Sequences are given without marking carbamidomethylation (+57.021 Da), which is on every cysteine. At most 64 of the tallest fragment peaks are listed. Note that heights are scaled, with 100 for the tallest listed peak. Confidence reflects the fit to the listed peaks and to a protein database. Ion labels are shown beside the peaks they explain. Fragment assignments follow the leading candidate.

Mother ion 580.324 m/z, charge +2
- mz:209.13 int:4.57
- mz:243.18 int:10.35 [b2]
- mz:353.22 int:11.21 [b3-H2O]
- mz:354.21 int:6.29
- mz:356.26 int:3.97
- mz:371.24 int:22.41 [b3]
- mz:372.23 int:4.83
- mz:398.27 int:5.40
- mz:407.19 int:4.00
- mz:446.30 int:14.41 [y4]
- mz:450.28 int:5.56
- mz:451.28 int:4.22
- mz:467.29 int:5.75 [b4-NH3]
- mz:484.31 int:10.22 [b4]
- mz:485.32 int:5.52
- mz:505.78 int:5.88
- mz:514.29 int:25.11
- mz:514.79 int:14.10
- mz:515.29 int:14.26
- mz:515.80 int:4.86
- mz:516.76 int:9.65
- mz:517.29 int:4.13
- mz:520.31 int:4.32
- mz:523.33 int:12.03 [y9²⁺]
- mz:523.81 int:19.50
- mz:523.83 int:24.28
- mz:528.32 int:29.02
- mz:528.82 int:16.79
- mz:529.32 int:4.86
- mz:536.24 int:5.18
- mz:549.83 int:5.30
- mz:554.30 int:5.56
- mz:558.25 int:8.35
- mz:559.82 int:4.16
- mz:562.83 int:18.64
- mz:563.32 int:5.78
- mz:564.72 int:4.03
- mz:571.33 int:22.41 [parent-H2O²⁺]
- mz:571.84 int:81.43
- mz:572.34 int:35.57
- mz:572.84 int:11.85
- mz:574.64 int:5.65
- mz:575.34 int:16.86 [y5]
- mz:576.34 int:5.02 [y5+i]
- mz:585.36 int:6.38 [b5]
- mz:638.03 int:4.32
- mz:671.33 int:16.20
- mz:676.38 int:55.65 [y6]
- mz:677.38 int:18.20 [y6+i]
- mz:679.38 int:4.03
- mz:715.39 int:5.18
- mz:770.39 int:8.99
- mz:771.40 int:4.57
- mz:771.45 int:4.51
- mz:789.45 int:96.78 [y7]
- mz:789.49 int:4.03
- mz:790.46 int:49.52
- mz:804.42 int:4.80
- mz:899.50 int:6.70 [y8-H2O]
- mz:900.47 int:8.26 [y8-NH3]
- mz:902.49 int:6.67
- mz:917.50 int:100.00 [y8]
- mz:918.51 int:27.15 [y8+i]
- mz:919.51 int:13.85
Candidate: NKQLTEGTRL
Certainty: 99%
Modifications: none
Molecular formula: C48H86N16O17
Bonds covered: 6 of 9
Protein match: Myc box-dependent-interacting protein 1 (BIN1, O00499)
Protein positions: 52-61
Measured neutral mass: 1158.633 Da
Order not shown by the fragments: G7-L10

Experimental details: The origin of the sample is Homo sapiens. Experimental condition: material: neural retina; clinical group: healthy (no visual impairment). The digestion used chymotrypsin. Instrument = timsTOF Pro 2. Fragment tolerance: 0.5 m/z.